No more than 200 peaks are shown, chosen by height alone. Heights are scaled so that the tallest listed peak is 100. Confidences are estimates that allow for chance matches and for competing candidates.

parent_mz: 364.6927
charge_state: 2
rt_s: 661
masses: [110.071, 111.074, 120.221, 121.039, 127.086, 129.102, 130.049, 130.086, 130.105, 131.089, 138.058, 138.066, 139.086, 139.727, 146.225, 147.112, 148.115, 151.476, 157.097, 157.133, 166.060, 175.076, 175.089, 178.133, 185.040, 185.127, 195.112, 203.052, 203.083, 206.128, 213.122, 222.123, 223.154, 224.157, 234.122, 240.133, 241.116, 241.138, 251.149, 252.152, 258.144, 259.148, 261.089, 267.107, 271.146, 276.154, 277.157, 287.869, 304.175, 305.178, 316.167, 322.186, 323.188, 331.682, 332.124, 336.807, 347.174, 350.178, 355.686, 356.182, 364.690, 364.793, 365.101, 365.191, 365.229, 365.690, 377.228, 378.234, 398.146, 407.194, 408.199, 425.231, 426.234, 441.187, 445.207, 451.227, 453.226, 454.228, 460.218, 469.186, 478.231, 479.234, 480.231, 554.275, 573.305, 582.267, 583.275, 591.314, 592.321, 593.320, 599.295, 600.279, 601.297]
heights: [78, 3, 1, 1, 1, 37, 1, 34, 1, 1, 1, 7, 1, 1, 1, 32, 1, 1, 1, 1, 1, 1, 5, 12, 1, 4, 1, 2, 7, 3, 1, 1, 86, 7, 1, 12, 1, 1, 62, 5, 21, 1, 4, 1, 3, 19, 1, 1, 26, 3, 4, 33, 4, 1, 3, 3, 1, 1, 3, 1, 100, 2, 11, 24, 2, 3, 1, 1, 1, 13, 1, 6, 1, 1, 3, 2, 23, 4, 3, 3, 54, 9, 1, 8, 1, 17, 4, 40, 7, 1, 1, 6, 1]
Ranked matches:
1. HIAMEK (90%)
Mods: none
Formula: C31H53N9O9S
Precursor mass error: +3.0 ppm
Source protein: Immunoglobulin superfamily member 8 (IGSF8, Q969P0)
Residues: 378-383
Species: Homo sapiens
Matched peaks: 110.071 -> imm H | 111.074 -> imm H 13C | 129.102 -> y1-H2O | 130.086 -> y1-NH3 | 130.105 -> y1-H2O 13C | 131.089 -> y1-NH3 13C | 147.112 -> y1 | 148.115 -> y1 13C | 157.133 -> IA-CO internal | 175.089 -> AM-CO internal | 185.127 -> IA internal | 203.083 -> AM internal | 223.154 -> a2 | 224.157 -> a2 13C | 251.149 -> b2 | 252.152 -> b2 13C | 258.144 -> y2-H2O | 259.148 -> y2-H2O 13C | 261.089 -> ME internal | 276.154 -> y2 | 277.157 -> y2 13C | 304.175 -> b3-H2O | 305.178 -> b3-H2O 13C | 316.167 -> IAM internal | 322.186 -> b3 | 323.188 -> b3 13C | 332.124 -> AME internal | 355.686 -> parent-H2O++ | 364.690 -> parent++ | 365.191 -> parent++ 13C | 365.690 -> parent++ 13C2 | 407.194 -> y3 | 408.199 -> y3 13C | 425.231 -> a4 | 426.234 -> a4 13C | 445.207 -> IAME internal | 453.226 -> b4 | 454.228 -> b4 13C | 460.218 -> y4-H2O | 478.231 -> y4 | 479.234 -> y4 13C | 554.275 -> a5 | 573.305 -> y5-H2O | 582.267 -> b5 | 583.275 -> b5 13C | 591.314 -> y5 | 592.321 -> y5 13C | 593.320 -> y5 13C2

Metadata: The material is from Homo sapiens. Proteolysis was carried out with trypsin. Frag. method: HCD.